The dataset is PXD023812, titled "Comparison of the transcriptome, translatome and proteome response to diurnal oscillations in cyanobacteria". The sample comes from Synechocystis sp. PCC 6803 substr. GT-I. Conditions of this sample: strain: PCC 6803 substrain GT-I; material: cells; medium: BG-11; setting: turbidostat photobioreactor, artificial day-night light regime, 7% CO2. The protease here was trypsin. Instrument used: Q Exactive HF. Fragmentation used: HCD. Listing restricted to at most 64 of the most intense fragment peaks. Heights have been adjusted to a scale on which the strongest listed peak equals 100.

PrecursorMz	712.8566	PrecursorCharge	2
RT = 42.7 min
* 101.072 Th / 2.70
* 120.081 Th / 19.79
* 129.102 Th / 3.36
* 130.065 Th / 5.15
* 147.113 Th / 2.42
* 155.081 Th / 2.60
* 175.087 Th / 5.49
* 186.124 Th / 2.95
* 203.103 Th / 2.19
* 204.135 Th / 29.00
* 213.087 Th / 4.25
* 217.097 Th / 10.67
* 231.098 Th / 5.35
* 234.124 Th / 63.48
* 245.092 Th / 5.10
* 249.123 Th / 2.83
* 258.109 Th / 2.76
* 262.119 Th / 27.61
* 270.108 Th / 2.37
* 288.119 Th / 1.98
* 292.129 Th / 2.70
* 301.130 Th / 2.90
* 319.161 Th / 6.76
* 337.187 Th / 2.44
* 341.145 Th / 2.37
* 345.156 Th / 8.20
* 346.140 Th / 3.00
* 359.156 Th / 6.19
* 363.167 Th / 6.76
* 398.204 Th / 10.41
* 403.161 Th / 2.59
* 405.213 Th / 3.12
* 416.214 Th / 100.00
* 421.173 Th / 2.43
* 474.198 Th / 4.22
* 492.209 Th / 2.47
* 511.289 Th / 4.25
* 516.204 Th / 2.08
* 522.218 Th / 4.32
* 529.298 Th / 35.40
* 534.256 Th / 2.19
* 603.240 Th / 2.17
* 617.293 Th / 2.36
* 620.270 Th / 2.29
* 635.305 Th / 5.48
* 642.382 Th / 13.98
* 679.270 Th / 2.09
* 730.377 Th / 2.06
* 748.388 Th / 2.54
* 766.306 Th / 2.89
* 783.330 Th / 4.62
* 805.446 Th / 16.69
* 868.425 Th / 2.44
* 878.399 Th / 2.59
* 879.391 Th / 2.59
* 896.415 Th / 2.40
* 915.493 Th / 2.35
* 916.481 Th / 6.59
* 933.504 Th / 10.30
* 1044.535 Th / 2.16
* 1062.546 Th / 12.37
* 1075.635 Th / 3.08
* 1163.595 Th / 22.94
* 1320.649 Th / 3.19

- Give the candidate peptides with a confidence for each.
  NFTEQYILPN(deam)GK - 99%

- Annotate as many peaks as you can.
  y4	416.214
a2	234.124
y5	529.298
y2	204.135
b2	262.119
y10	1163.595
immonium F	120.081
y7	805.446
y6	642.382
y9	1062.546
y4-H2O	398.204
y8	933.504
b3-H2O	345.156
y3	319.161
b3	363.167
y8-NH3	916.481
int(TEQ)	359.156
int(TE)	231.098
b2-NH3	245.092
b6	783.330
int(TEQY)	522.218
int(PN(deam))	213.087
b4-H2O	474.198
y1-H2O	129.102
int(QYI)	405.213
b3-NH3	346.140
y2-H2O	186.124
b6-NH3	766.306
int(FT)	249.123
int(EQ)	258.109
immonium Q	101.072
int(QY)	292.129
int(EQY-H2O)	403.161
b7-H2O	878.399
b7-NH3	879.391
b4	492.209
a7	868.425
int(EQY)	421.173
y1	147.113
b7	896.415
int(TEQ-H2O)	341.145
int(PN(deam)G)	270.108
b5	620.270
int(TE-CO)	203.103
int(EQYI)	534.256
b5-NH3	603.240
y9-H2O	1044.535

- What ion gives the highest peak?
  The peak at m/z 416.214 is y4: the last 4 residues (PNGK), charge 1+.

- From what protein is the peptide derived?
  Adenosylhomocysteinase (ahcY, P74008), residues 324 to 335.

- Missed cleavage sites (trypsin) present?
  It has none.

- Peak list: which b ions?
  b2, b3, b4, b5, b6 and b7.